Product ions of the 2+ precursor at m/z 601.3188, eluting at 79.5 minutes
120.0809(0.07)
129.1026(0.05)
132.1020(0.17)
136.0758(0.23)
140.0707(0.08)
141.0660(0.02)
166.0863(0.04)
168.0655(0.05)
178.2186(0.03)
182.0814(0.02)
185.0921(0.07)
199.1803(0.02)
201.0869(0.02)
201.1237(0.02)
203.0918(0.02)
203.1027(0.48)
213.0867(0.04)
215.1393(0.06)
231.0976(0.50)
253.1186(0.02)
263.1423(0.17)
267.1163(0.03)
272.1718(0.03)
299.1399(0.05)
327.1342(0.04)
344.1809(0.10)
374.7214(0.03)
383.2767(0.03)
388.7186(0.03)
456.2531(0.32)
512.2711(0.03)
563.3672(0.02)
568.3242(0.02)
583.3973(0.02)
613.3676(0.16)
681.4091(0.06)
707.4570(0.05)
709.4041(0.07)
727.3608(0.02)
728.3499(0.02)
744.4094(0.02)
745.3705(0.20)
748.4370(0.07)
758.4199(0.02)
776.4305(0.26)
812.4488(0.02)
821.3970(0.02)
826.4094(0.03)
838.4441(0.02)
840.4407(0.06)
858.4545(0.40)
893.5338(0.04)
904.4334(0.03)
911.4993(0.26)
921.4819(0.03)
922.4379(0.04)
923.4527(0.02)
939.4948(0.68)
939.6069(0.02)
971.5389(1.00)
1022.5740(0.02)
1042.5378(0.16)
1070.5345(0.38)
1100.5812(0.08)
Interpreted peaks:
132.1020: y1 +L
263.1423: y2 +M
745.3705: y5 +RYY
858.4545: y6 +L
971.5389: y7 +L
1100.5812: y8 +E
231.0976: b2 +TE
344.1809: b3 +L
613.3676: b5 +LR
776.4305: b6 +Y
388.7186: b6^2
939.4948: b7 +Y
1070.5345: b8 +M
728.3499: y5-NH3
213.0867: b2-H2O
758.4199: b6-H2O
921.4819: b7-H2O
203.1027: a2
748.4370: a6
911.4993: a7
1042.5378: a8
299.1399: YY-CO internal
327.1342: YY internal
383.2767: LLR internal
136.0758: immonium Y
What it could be:
#1 TELLRYYML [confident, 99%]
Mods: none
Formula: C56H88N12O15S
Monoisotopic mass: 1200.6213 Da
Share of listed intensity explained: 77%
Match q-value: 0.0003
Protein: Sorting nexin-5 (SNX5, Q9Y5X3)
Protein positions: 292-300
Residues the ladder does not order: none

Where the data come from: The biological source of the sample is Homo sapiens. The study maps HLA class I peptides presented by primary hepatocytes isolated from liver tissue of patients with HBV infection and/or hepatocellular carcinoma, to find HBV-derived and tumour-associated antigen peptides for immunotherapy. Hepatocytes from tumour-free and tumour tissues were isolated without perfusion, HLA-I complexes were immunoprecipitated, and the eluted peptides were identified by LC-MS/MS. Experimental condition: extract: HLA-I bound peptides (immunoprecipitation). Prep note: protease digestion skipped. Acquired on Orbitrap Fusion Lumos with HCD.